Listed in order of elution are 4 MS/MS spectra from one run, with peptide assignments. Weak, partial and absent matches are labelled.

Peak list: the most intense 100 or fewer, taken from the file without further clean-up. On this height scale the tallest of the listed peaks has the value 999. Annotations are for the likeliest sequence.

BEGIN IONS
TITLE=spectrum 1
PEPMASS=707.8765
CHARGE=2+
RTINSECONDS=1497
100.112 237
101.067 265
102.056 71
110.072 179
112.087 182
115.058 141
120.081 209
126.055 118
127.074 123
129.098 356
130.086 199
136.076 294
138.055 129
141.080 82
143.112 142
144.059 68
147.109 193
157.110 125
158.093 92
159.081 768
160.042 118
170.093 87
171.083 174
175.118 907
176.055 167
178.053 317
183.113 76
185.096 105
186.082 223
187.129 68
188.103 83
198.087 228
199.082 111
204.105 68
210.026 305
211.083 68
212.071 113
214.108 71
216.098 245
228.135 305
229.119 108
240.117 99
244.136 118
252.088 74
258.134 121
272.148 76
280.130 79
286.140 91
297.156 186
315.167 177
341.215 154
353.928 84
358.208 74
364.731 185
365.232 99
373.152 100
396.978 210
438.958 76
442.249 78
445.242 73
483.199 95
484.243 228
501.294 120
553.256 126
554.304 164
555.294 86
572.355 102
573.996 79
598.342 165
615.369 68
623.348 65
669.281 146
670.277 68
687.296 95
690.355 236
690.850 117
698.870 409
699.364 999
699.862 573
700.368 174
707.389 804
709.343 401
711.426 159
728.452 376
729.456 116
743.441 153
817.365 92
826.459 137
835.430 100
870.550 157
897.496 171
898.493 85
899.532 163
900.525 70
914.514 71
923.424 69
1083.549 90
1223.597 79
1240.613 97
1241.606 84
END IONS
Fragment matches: 175.118 y1, 615.369 y5, 728.452 y6, 364.731 y6 2+, 914.514 y8, 216.098 b2, 315.167 b3, 687.296 b6, 1240.613 b11, 157.110 y1-H2O, 158.093 y1-NH3, 598.342 y5-NH3, 711.426 y6-NH3, 826.459 y7-NH3, 897.496 y8-NH3, 1083.549 y9-NH3, 198.087 b2-H2O, 297.156 b3-H2O, 669.281 b6-H2O, 1223.597 b11-NH3, 188.103 a2, 698.870 precursor-H2O 2+, 699.364 precursor-NH3 2+, 112.087 immonium R-NH3, 365.232 y6 2+ isotope, 699.862 precursor-NH3 2+ isotope, 700.368 precursor-NH3 2+ 2nd isotope, 729.456 y6 isotope, 898.493 y8-NH3 isotope, 1241.606 b11 isotope
ID: QSVE(cam)ADINGLRR, probability 0.90
Modified residues: carbamidomethylation on E4
Chemical formula: C57H99N21O21
Backbone bonds with an ion: 6 of 11
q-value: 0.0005
Precursor neutral mass: 1413.738 Da

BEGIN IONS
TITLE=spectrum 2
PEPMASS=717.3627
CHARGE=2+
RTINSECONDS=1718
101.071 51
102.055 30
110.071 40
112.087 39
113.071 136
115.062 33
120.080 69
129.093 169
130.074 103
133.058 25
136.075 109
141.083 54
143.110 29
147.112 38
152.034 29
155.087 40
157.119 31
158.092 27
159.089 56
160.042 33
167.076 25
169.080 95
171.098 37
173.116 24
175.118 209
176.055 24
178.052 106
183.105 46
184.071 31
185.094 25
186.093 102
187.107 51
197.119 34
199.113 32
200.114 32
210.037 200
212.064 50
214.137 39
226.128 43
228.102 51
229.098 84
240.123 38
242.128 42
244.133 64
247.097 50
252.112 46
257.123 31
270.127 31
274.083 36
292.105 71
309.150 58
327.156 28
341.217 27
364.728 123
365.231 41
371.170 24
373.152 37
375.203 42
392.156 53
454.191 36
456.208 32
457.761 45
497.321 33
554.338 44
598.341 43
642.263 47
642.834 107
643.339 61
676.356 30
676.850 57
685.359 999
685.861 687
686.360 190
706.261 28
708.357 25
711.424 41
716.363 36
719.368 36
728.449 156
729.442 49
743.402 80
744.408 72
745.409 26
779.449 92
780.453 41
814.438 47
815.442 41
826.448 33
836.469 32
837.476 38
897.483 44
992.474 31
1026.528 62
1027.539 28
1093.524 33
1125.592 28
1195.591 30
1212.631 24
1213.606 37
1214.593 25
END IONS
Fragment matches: 175.118 y1, 728.449 y6, 364.728 y6 2+, 457.761 y8 2+, 706.261 b6, 158.092 y1-NH3, 598.341 y5-NH3, 711.424 y6-NH3, 826.448 y7-NH3, 897.483 y8-NH3, 1026.528 y9-NH3, 1125.592 y10-NH3, 1212.631 y11-NH3, 274.083 b2-H2O, 373.152 b3-H2O, 456.208 b4-CH4SO, 685.359 precursor-CH4SO 2+, 708.357 precursor-H2O 2+, 102.055 immonium E, 112.087 immonium R-NH3, 365.231 y6 2+ isotope, 685.861 precursor-CH4SO 2+ isotope, 686.360 precursor-CH4SO 2+ 2nd isotope, 1027.539 y9-NH3 isotope
ID: (cam)-M(ox)SVEADINGLRR, probability 0.40
Precursor neutral mass: 1432.711 Da

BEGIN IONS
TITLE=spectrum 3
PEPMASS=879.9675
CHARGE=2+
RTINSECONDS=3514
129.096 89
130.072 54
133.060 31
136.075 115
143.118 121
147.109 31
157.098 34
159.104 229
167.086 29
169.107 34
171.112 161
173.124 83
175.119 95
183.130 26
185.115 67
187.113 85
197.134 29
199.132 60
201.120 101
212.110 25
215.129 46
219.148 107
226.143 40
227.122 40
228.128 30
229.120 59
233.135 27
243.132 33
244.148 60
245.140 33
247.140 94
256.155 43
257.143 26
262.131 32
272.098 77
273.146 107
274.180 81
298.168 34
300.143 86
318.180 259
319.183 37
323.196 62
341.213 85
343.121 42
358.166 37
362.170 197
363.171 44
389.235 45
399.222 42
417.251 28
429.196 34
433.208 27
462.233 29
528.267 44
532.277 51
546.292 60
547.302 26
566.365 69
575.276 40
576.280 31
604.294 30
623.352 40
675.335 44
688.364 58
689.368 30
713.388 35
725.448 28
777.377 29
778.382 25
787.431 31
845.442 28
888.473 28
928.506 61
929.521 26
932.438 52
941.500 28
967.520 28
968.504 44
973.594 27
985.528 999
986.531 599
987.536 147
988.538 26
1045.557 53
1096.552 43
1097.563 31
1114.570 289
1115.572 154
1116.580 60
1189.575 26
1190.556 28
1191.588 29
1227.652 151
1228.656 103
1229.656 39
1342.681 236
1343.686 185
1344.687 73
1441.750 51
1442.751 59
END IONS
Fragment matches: 175.119 y1, 575.276 y4, 688.364 y5, 787.431 y6, 888.473 y7, 985.528 y8, 1114.570 y9, 1227.652 y10, 1342.681 y11, 1441.750 y12, 171.112 b2, 318.180 b3, 417.251 b4, 532.277 b5, 967.520 y8-H2O, 968.504 y8-NH3, 1096.552 y9-H2O, 143.118 a2, 229.120 DL internal, 243.132 LE internal, 362.170 FVD internal, 319.183 b3 isotope, 363.171 FVD internal isotope, 576.280 y4 isotope, 689.368 y5 isotope, 986.531 y8 isotope, 987.536 y8 2nd isotope, 988.538 y8 3rd isotope, 1097.563 y9-H2O isotope, 1115.572 y9 isotope, 1116.580 y9 2nd isotope, 1228.656 y10 isotope, 1229.656 y10 2nd isotope, 1343.686 y11 isotope, 1344.687 y11 2nd isotope, 1442.751 y12 isotope
ID: AVFVDLEPTVID(cam)EVR, probability 0.65; AVFVDLEPTVIDE(cam)VR, probability 0.10
Precursor neutral mass: 1757.920 Da

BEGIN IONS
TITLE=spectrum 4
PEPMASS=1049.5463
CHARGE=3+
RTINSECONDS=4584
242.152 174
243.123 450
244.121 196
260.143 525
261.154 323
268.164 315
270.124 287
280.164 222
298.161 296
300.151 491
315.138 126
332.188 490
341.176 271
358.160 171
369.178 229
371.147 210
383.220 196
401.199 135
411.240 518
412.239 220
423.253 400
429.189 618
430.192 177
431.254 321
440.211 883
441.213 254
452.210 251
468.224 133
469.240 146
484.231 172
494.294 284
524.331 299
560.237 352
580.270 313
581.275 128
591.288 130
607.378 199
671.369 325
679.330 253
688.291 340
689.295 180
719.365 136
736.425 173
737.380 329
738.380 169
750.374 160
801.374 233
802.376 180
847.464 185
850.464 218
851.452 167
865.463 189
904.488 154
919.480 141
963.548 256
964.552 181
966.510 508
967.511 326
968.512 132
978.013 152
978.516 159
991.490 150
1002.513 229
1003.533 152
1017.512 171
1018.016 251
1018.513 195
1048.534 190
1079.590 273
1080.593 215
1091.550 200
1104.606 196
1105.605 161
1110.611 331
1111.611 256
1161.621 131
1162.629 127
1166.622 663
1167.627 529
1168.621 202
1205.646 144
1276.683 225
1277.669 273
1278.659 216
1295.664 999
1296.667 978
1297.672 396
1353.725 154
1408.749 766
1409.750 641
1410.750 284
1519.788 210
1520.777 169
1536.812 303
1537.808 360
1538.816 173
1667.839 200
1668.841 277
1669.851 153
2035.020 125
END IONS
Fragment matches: 423.253 y3, 494.294 y4, 607.378 y5, 736.425 y6, 865.463 y7, 966.510 y8, 1079.590 y9, 1166.622 y10, 1295.664 y11, 1408.749 y12, 1536.812 y13, 1277.669 y11-H2O, 1519.788 y13-NH3, 300.151 ADL internal, 358.160 DLE internal, 967.511 y8 isotope, 968.512 y8 2nd isotope, 1080.593 y9 isotope, 1167.627 y10 isotope, 1168.621 y10 2nd isotope, 1296.667 y11 isotope, 1297.672 y11 2nd isotope, 1409.750 y12 isotope, 1410.750 y12 2nd isotope, 1537.808 y13 isotope, 1538.816 y13 2nd isotope
ID: VLDELTLTKADLEM(ox)QIESLTEELAYLK + a sodium ion in place of a proton (+21.982 Da) (site open), probability 0.40
Precursor neutral mass: 3145.617 Da

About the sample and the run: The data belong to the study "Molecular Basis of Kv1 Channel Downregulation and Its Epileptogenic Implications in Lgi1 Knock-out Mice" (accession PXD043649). Sample from Mus musculus. Recorded for this sample: extract: anti-Kv1.2 immunoprecipitate (CHAPS-solubilised). The proteins had been digested by trypsin. The instrument used was Q Exactive.